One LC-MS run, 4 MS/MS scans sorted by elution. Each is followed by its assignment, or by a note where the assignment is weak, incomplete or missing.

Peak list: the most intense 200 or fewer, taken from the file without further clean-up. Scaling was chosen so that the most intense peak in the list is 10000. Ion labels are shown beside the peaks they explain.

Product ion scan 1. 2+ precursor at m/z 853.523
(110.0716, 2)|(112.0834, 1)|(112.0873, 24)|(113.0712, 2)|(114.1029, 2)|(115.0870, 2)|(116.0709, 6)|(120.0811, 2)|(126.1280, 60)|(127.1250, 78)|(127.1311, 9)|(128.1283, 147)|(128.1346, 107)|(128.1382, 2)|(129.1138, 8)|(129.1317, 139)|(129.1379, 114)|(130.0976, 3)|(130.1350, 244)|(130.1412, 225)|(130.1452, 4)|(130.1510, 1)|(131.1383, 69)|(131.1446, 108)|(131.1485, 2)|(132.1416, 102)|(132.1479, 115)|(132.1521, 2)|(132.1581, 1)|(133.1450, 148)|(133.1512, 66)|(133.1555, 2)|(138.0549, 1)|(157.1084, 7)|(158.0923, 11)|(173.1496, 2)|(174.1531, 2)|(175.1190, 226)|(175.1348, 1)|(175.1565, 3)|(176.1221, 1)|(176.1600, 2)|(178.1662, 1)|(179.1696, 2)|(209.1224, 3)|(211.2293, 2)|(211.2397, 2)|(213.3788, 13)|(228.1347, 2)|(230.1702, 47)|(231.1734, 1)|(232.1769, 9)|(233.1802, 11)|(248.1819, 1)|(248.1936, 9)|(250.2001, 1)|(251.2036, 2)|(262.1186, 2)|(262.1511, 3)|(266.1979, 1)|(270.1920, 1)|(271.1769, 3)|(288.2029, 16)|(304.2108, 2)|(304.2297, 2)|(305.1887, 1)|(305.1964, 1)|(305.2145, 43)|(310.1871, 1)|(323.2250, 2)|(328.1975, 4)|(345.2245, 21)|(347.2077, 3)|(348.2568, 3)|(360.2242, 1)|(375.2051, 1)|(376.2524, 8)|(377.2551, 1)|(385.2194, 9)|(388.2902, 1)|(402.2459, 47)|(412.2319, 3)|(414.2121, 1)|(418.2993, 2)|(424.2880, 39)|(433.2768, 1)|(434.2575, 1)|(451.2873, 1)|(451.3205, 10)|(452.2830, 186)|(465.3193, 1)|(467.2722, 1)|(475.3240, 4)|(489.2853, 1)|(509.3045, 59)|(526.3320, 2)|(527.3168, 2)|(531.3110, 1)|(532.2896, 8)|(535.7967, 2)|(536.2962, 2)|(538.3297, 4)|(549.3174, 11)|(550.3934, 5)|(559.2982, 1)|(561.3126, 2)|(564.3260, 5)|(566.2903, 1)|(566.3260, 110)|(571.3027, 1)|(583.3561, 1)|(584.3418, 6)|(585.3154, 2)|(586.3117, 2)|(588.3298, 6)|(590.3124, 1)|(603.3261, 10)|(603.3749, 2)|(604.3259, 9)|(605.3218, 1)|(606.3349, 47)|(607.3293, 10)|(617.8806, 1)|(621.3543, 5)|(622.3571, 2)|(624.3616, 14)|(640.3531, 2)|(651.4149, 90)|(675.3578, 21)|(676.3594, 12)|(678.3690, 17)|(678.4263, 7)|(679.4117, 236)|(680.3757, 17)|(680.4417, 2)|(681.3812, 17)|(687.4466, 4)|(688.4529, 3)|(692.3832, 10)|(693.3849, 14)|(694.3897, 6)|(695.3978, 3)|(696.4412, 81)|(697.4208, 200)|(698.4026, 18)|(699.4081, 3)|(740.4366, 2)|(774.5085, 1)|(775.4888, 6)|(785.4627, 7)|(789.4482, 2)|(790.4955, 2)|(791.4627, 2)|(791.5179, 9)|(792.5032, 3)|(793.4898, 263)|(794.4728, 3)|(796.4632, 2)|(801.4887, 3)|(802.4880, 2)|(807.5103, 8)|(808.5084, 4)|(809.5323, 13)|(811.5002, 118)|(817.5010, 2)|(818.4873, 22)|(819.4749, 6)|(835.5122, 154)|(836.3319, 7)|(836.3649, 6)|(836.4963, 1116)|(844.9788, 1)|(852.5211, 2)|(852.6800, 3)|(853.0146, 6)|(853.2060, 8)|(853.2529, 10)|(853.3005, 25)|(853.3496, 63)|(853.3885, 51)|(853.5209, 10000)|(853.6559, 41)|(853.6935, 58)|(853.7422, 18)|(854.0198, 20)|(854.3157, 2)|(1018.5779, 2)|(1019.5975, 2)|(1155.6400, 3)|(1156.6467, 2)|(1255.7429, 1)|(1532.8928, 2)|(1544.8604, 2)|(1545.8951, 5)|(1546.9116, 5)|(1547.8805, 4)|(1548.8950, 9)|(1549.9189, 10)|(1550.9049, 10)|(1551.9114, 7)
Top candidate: no reliable match

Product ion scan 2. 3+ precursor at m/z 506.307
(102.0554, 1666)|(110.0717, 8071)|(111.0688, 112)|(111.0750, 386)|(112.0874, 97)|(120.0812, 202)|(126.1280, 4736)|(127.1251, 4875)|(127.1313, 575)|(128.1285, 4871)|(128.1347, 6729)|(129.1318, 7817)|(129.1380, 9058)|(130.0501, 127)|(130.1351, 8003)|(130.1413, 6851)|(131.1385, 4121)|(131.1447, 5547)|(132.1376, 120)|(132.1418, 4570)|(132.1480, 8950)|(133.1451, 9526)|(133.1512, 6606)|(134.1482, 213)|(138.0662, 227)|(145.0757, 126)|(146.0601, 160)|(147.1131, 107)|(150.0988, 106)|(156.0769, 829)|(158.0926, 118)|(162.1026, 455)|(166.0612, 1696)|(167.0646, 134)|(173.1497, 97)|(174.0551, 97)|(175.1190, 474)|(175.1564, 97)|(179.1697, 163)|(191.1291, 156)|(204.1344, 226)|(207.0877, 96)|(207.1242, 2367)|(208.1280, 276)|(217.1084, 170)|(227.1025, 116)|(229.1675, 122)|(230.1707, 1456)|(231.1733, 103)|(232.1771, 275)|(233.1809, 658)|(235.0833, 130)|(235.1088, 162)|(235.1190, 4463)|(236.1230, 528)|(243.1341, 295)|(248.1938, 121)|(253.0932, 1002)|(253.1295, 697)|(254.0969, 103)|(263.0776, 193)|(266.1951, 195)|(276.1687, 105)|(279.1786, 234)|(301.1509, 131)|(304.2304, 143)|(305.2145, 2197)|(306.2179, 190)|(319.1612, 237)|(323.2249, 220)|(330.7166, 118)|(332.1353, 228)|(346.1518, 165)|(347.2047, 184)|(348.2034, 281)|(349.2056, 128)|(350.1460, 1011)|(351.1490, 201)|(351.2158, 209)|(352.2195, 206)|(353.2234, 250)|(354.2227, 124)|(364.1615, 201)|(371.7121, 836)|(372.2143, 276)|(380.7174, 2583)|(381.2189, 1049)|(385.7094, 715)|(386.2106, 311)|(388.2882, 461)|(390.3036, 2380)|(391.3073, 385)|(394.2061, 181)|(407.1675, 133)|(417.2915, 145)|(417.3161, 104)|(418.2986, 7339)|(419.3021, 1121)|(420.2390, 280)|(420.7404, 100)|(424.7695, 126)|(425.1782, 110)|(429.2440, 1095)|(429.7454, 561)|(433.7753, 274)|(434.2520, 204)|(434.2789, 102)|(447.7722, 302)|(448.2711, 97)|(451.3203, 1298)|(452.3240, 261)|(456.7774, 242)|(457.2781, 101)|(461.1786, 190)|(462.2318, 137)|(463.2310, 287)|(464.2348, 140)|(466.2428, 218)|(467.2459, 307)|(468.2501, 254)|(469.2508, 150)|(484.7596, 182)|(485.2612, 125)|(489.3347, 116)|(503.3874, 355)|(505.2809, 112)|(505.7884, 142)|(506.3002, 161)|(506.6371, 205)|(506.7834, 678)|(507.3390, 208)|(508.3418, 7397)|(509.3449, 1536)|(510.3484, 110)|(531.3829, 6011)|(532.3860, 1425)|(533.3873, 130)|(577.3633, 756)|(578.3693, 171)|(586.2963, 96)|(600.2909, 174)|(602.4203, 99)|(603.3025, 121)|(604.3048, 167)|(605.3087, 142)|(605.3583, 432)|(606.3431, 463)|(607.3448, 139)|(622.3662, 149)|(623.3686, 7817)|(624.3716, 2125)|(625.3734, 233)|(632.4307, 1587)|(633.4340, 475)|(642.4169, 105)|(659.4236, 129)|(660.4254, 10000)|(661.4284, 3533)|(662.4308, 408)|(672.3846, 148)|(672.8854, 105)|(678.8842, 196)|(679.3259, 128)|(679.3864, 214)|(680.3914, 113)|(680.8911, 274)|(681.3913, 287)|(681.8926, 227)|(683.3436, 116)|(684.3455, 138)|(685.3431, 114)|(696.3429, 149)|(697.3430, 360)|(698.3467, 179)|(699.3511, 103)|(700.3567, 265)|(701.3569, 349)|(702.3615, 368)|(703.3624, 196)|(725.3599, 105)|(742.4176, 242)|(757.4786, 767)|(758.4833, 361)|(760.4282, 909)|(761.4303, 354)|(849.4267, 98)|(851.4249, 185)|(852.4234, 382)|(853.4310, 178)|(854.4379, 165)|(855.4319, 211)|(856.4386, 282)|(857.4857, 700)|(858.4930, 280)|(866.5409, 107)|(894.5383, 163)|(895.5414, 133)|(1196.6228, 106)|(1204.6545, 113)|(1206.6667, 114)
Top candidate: no peptide assigned

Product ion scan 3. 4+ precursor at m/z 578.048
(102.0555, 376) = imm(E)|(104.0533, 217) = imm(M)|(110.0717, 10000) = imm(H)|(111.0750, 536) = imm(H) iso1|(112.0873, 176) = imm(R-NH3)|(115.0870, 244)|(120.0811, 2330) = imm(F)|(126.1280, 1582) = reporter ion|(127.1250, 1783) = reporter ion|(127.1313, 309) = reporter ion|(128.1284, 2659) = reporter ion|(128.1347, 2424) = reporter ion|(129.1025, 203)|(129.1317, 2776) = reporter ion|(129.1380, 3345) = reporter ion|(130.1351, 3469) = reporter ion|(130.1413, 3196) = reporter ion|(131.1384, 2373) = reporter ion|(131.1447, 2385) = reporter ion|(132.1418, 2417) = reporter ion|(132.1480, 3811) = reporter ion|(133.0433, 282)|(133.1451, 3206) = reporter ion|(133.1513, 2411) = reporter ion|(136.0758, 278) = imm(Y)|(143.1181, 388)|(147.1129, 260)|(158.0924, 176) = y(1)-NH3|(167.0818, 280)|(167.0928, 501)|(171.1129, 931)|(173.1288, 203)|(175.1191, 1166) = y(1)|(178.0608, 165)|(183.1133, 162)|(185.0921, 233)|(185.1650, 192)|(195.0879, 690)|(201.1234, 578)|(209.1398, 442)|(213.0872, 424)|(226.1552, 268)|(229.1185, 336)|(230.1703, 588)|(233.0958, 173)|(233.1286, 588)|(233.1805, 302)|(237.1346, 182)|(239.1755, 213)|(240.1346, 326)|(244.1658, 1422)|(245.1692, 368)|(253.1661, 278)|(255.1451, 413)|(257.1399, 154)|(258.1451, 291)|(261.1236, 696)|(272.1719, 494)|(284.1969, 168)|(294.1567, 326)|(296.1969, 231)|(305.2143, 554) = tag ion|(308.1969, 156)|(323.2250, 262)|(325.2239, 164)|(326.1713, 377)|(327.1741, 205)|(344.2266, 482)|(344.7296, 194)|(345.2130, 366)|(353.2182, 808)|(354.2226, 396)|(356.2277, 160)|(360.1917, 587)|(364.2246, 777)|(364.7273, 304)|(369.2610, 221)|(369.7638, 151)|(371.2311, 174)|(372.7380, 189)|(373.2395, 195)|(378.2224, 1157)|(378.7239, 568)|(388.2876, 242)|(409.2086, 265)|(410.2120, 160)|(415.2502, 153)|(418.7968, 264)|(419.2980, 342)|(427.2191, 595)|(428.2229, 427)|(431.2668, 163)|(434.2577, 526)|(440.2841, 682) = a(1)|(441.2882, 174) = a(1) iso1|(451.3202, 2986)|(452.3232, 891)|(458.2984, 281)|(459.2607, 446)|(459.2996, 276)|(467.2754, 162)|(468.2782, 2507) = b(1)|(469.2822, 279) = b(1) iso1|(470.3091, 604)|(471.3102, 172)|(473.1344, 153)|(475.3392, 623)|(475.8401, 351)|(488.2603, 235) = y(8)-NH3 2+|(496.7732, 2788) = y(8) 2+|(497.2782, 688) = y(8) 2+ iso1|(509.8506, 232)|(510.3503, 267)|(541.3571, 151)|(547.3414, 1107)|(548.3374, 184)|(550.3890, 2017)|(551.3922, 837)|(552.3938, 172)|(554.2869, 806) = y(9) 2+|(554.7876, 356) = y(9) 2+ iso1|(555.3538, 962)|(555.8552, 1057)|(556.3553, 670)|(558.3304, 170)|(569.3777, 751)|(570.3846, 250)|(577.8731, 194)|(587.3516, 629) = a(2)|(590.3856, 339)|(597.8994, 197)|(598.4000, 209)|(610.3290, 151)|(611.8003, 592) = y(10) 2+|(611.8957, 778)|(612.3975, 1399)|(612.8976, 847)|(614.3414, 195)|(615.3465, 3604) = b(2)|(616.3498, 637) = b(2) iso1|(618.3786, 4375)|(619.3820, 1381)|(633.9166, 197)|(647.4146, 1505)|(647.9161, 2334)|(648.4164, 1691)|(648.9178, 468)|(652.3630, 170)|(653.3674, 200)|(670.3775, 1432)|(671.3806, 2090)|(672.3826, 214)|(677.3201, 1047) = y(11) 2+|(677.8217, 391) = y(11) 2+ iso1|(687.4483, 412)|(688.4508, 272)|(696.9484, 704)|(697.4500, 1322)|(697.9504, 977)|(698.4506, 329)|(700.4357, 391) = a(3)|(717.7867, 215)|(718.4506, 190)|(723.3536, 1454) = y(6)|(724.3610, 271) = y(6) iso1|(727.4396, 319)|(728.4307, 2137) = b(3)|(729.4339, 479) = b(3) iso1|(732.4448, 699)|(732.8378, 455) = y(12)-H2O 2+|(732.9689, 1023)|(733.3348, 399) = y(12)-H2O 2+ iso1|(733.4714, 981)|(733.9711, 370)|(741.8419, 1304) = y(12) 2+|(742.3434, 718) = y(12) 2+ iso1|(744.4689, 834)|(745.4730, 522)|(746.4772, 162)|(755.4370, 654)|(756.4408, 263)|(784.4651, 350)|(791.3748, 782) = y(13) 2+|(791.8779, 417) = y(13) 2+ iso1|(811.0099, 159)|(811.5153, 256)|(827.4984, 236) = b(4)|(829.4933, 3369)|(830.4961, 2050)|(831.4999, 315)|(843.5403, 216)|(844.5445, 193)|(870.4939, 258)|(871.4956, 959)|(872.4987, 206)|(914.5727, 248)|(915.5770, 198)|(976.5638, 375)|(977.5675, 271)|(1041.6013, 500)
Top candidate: [+304.2071]-YFLVEMDDLRPENHAR (high)
Intensity explained: 49%
Likely also present: [+304.2071]-K[+304.2071]VLC[+57.0215]LAVAVGHVK[+304.2071] (4+), giving y(1) 451.3202, y(2) 550.3890, y(3) 687.4483, y(4) 744.4689, y(5) 843.5403, y(6) 914.5727

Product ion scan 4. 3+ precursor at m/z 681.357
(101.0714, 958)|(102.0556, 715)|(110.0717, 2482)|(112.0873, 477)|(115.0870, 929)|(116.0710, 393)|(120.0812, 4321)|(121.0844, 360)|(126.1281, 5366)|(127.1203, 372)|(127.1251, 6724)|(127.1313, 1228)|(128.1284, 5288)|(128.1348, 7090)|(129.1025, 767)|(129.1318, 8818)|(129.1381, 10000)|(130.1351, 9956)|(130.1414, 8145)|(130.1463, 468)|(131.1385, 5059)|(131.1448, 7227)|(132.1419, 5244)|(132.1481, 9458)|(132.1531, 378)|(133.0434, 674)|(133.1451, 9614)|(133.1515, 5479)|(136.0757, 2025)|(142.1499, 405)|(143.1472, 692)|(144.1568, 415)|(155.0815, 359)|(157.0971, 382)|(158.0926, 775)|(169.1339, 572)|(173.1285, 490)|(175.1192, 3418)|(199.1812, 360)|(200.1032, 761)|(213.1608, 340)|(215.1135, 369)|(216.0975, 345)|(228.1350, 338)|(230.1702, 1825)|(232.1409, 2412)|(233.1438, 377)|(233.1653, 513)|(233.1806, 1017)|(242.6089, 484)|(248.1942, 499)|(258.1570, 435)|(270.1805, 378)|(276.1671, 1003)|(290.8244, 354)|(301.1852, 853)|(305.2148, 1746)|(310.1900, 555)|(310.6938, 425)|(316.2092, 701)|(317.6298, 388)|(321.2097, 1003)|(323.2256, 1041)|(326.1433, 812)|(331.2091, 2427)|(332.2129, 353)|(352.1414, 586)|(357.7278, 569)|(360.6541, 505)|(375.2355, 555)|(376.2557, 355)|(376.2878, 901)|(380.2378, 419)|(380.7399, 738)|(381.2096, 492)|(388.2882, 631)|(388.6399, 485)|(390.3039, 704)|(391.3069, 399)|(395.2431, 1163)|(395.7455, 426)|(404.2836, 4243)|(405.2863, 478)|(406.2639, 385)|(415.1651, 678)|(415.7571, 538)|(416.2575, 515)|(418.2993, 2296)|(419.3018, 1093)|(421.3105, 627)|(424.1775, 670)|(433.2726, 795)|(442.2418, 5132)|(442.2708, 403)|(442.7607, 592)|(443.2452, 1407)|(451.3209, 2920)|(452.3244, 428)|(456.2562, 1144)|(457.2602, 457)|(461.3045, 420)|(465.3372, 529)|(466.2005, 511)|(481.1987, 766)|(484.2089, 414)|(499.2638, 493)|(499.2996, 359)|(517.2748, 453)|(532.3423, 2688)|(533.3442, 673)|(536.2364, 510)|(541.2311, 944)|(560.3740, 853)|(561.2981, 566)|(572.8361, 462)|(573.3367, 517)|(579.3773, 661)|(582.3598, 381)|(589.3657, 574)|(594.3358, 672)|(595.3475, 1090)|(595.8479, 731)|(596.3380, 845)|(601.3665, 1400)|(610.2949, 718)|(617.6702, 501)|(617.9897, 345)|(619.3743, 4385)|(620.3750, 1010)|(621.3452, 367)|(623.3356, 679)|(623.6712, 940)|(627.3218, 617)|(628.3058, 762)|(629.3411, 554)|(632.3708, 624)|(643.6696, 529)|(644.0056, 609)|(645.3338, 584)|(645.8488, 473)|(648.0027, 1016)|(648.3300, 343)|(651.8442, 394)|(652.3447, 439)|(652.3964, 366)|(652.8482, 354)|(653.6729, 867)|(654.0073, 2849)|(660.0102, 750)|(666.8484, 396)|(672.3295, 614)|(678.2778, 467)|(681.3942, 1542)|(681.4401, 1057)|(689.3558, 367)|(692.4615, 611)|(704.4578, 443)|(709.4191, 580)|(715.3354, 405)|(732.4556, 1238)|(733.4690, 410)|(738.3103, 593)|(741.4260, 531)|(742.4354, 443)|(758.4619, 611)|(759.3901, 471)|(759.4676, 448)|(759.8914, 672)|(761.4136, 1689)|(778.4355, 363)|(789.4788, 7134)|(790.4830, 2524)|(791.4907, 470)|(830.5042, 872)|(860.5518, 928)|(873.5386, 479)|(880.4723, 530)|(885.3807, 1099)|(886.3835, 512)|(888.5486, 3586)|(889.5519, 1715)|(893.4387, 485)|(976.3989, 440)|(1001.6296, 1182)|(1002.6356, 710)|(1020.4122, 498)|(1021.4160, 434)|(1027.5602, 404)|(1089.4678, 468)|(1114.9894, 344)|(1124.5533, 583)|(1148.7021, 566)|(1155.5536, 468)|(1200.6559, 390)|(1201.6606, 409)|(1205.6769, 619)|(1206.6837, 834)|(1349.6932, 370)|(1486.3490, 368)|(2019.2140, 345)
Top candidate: none found

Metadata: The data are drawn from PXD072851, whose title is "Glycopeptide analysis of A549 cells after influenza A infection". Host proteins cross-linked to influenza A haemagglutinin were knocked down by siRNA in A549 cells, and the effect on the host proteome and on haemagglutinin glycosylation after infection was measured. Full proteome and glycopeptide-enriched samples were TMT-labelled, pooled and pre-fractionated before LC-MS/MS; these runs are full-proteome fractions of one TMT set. Sample details: organism: Homo sapiens; influenza A virus; strain: A549; material: cells; fraction: F13. The sample was digested using trypsin. The data were collected using HCD fragmentation.